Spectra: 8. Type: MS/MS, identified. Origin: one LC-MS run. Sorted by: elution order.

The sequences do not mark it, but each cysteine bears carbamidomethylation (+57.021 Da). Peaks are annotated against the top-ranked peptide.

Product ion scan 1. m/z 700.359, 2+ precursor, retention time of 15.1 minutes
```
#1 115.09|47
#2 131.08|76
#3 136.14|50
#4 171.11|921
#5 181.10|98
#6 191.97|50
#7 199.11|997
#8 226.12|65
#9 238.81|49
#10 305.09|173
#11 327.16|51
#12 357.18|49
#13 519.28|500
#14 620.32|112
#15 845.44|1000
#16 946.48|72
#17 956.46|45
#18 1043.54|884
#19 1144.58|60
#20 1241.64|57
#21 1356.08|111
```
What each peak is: {"y5": 519.28, "y6 +T": 620.32, "y8 +PQ": 845.44, "y9 +T": 946.48, "y10 +P": 1043.54, "y11 +T": 1144.58, "y12 +P": 1241.64, "b4": 357.18, "a2": 131.08, "int PT-CO": 171.11, "int PT-H2O": 181.10, "int PT": 199.11, "int PQ": 226.12, "int TPQ": 327.16}
Possible identities:
1. SAPTPTPQTPSSTK (99%)
Explained intensity: 90%
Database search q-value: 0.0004
Source protein: Ribosomal protein L9 domain-containing protein (SMACR_12605, A0A8S8ZSF0)
Protein's organism: Sordaria macrospora
Stretches of unproven order: S1-A2, P7-Q8, P10-K14

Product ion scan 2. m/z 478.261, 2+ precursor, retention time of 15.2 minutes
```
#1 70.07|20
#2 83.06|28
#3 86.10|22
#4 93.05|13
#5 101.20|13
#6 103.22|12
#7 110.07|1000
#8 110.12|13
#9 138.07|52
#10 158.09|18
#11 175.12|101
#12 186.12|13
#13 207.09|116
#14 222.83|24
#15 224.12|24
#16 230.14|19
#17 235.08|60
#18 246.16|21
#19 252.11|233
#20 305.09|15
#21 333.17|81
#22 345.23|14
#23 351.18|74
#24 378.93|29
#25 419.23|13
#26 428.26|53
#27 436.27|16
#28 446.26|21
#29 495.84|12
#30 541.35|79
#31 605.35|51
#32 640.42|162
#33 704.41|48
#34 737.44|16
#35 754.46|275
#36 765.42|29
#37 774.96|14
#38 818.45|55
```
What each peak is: {"y1 +R": 175.12, "y2 +A": 246.16, "y3 +V": 345.23, "y5 +IM[+15.9949]": 605.35, "y6 +V": 704.41, "y7 +N": 818.45, "b2 +HN": 252.11, "b3 +V": 351.18, "y1-NH3": 158.09, "y4-CH4SO": 428.26, "y5-CH4SO": 541.35, "y6-CH4SO": 640.42, "y7-CH4SO": 754.46, "b2-NH3": 235.08, "b3-H2O": 333.17, "a2": 224.12, "precursor-CH4SO++": 446.26, "imm L/I": 86.10, "imm H": 110.07}
Possible identities:
1. HNVIM[+15.9949]VAR (99%)
Explained intensity: 84%
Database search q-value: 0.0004
Source protein: Uncharacterized protein (SMACR_05462, A0A8S8ZMA1)
Protein's organism: Sordaria macrospora
Stretches of unproven order: I4-M5

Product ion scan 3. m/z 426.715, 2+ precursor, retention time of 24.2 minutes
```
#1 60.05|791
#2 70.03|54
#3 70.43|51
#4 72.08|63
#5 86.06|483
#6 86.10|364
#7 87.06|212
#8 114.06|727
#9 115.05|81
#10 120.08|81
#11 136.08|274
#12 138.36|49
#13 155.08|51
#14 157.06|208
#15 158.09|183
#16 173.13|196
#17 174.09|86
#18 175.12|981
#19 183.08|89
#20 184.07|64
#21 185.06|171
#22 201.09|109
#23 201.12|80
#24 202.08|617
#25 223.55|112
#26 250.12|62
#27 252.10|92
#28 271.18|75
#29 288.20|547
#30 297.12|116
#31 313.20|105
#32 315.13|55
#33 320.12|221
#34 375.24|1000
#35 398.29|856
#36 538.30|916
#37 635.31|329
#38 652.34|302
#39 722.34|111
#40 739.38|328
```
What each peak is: {"y1 +R": 175.12, "y2 +L": 288.20, "y5 +YSN": 652.34, "y6 +S": 739.38, "b1 +[+42.0106]-A": 114.06, "b2 +S": 201.09, "y1-NH3": 158.09, "y2-NH3": 271.18, "y5-NH3": 635.31, "y6-NH3": 722.34, "b2-H2O": 183.08, "a1": 86.06, "int SN-CO": 174.09, "int SN-H2O": 184.07, "int SN": 202.08, "imm S": 60.05, "imm L/I": 86.10, "imm N": 87.06, "imm Y": 136.08}
Possible identities:
1. [+42.0106]-ASYSNLR (95%)
Explained intensity: 59%
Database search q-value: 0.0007
Source protein: Isp4 protein (SMACR_00142, A0A8S8ZK89)
Protein's organism: Sordaria macrospora
Stretches of unproven order: Y3-N5

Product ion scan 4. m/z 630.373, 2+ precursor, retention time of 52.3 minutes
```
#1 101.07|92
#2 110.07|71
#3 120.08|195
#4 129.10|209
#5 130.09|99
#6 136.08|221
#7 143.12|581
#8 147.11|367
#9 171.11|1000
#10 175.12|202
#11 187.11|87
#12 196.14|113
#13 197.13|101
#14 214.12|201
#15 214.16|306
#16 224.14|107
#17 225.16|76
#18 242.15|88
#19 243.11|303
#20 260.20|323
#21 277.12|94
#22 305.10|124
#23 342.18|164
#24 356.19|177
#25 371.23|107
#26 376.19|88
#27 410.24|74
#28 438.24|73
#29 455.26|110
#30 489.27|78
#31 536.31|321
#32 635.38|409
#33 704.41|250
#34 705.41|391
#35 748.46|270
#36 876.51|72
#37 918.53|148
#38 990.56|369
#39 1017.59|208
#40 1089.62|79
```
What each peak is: {"y1 +K": 147.11, "y2 +I": 260.20, "y4 +FE": 536.31, "y5 +V": 635.38, "y6 +I": 748.46, "y7 +Q": 876.51, "y8 +N": 990.56, "y9 +V": 1089.62, "b2 +VA": 171.11, "y1-H2O": 129.10, "y1-NH3": 130.09, "y3-H2O": 371.23, "a2": 143.12, "int VN": 214.12, "int QI-CO": 214.16, "int QI": 242.15, "int NQ": 243.11, "int FE": 277.12, "int VNQ": 342.18, "int NQI": 356.19, "int VFE": 376.19, "int VNQI": 455.26, "int IVFE": 489.27, "imm Q": 101.07, "imm F": 120.08}
Possible identities:
1. VAVNQIVFEIK (99%)
Explained intensity: 73%
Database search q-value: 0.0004
Source protein: Ribosomal protein L10e/L16 domain-containing protein (SMACR_06759, A0A8S8ZLP8)
Protein's organism: Sordaria macrospora
Stretches of unproven order: V1-A2, F8-E9

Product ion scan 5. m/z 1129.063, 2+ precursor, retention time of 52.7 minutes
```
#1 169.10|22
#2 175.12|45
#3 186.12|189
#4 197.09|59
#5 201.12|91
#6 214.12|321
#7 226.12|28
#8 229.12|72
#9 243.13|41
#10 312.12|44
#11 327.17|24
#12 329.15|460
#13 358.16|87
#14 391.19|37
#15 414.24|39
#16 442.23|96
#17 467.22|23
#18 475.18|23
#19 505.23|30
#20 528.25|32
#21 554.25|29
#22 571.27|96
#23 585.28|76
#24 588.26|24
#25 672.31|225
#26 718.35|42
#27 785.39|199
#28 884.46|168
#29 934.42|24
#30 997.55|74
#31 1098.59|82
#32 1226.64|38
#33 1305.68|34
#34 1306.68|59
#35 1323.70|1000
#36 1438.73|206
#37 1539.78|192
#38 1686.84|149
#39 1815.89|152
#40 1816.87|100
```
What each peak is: {"y1 +R": 175.12, "y3 +SE": 391.19, "y4 +H": 528.25, "y5 +G": 585.28, "y6 +S": 672.31, "y7 +I": 785.39, "y8 +V": 884.46, "y9 +L": 997.55, "y10 +T": 1098.59, "y11 +Q": 1226.64, "y12 +P": 1323.70, "y13 +D": 1438.73, "y14 +T": 1539.78, "y15 +F": 1686.84, "y16 +E": 1815.89, "b2 +NV": 214.12, "b3 +D": 329.15, "b4 +I": 442.23, "b5 +E": 571.27, "b6 +F": 718.35, "b8 +TD": 934.42, "y12-H2O": 1305.68, "y12-NH3": 1306.68, "b2-NH3": 197.09, "b3-NH3": 312.12, "b5-NH3": 554.25, "a2": 186.12, "a4": 414.24, "int IS": 201.12, "int PQ": 226.12, "int DI": 229.12, "int IE": 243.13, "int PQT": 327.17, "int DIE": 358.16, "int DIEF": 505.23}
Possible identities:
1. NVDIEFTDPQTLVISGHSER (99%)
Explained intensity: 96%
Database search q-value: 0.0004
Source protein: SHSP domain-containing protein (SMACR_09240, A0A8S8ZPG0)
Protein's organism: Sordaria macrospora
Stretches of unproven order: N1-V2, S18-E19

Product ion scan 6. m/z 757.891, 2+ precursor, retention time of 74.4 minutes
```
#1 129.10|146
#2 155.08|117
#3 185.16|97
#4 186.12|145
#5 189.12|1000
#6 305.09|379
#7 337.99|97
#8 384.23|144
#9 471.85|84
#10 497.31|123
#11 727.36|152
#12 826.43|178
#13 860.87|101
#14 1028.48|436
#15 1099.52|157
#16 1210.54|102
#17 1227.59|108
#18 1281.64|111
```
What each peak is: {"y2 +LG": 189.12, "b5": 497.31, "b7 +DD": 727.36, "b8 +V": 826.43, "b10 +SD": 1028.48, "b11 +A": 1099.52, "b13 +AG": 1227.59, "int GINV": 384.23}
Possible identities:
1. LGINVDDVSDAAGVLG (90%)
Explained intensity: 62%
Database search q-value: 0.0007
Source protein: Haloacid dehalogenase (SMACR_03106, A0A8S8ZY02)
Protein's organism: Sordaria macrospora
Stretches of unproven order: L1-V5, S9-D10, A12-G13, L15-G16

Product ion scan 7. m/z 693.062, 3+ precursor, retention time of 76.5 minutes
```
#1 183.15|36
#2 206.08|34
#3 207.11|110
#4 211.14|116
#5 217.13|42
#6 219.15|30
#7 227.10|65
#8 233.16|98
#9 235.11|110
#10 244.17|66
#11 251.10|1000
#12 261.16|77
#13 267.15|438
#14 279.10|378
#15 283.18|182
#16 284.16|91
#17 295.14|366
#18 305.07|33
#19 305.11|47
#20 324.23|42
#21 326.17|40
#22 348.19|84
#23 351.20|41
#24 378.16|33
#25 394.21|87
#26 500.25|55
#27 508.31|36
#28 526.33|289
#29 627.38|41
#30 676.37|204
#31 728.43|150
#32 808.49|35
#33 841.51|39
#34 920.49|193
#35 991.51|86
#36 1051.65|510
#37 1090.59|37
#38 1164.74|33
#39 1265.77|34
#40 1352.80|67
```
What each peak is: {"y2 +PK": 244.17, "y5 +PGK": 526.33, "y6 +T": 627.38, "y7 +T": 728.43, "y8 +I": 841.51, "y10 +PL": 1051.65, "y11 +L": 1164.74, "y12 +T": 1265.77, "y13 +S": 1352.80, "b2 +DY": 279.10, "b3 +V": 378.16, "a2": 251.10, "int LP-CO": 183.15, "int SF-CO": 207.11, "int LP": 211.14, "int FL-CO": 233.16, "int SF": 235.11, "int FL": 261.16, "int PGK": 283.18, "int LPL": 324.23, "int SFL": 348.19}
Possible identities:
1. DYVSFLSTLPLITTPGKPK (99%)
Explained intensity: 64%
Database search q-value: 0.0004
Source protein: Fe2OG dioxygenase domain-containing protein (SMACR_05272, A0A8S9A340)
Protein's organism: Sordaria macrospora
Stretches of unproven order: D1-Y2, S4-L6, P10-L11, P15-K17, P18-K19

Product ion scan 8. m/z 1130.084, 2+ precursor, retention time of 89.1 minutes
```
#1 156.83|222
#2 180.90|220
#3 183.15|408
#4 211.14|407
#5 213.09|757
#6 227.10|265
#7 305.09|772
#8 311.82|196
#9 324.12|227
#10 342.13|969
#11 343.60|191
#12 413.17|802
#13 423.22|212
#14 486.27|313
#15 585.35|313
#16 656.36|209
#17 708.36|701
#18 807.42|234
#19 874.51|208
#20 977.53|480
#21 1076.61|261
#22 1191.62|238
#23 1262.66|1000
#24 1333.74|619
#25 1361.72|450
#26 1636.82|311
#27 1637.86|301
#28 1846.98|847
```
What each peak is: {"y3 +FEK": 423.22, "y6 +GDL": 708.36, "y7 +V": 807.42, "y9 +GL": 977.53, "y11 +DV": 1191.62, "y12 +A": 1262.66, "y13 +V": 1361.72, "y17": 1846.98, "b2 +DP": 213.09, "b3 +E": 342.13, "b4 +A": 413.17, "b3-H2O": 324.12, "int PI-CO": 183.15, "int PI": 211.14, "int PIFQ": 486.27}
Possible identities:
1. DPEAPIFQVADVGLVGDLFEK (99%)
Explained intensity: 66%
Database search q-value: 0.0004
Source protein: Probable electron transfer flavoprotein subunit alpha (SMACR_01843, A0A8S9A3W1)
Protein's organism: Sordaria macrospora
Stretches of unproven order: D1-P2, P5-Q8, D11-V12, G13-L14, G16-L18, F19-K21

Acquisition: The sample was taken from Sordaria macrospora. Proteolysis: trypsin. For these measurements the instrument was Q Exactive HF and fragmentation was done by HCD.